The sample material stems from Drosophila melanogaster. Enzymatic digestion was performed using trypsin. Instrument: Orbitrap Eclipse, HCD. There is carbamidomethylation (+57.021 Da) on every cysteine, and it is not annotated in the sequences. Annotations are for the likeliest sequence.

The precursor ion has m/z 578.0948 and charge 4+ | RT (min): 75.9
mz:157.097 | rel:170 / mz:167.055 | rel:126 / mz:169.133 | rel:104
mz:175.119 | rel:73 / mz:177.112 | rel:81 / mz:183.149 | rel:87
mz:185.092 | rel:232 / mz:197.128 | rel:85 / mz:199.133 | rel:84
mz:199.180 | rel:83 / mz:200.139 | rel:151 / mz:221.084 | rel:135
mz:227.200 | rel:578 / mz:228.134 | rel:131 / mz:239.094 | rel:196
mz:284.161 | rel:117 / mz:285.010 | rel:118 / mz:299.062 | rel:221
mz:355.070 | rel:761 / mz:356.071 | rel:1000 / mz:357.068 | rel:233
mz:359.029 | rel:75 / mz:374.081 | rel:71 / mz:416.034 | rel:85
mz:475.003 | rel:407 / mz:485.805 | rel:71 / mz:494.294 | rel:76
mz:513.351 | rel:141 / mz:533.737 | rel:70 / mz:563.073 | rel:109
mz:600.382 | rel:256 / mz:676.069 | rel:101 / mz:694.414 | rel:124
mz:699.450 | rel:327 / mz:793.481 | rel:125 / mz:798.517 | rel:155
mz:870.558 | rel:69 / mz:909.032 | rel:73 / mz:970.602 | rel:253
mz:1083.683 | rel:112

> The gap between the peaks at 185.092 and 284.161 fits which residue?
The separation is 99.069, consistent with valine (V) at residue mass 99.068.

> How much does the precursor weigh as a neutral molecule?
The m/z less the proton mass (1.00728), all multiplied by 4, is 2308.350 Da.

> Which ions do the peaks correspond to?
175.119 y1 | 513.351 y4 | 600.382 y5 | 699.450 y6 | 798.517 y7 | 970.602 y9 | 485.805 y9++ | 1083.683 y10 | 676.069 y18+++ | 185.092 b2 | 284.161 b3 | 494.294 b5 | 200.139 y3-NH3++ | 157.097 a2

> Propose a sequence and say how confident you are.
SPVPIKDFQTLITAVVSPKIR
Reliability: 99%

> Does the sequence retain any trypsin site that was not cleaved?
Number missed: 2, directly after K6 and K19.

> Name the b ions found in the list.
b2, b3 and b5.

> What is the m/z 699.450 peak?
The signal at m/z 699.450 corresponds to y6, namely the last 6 residues (VSPKIR), charge 1+.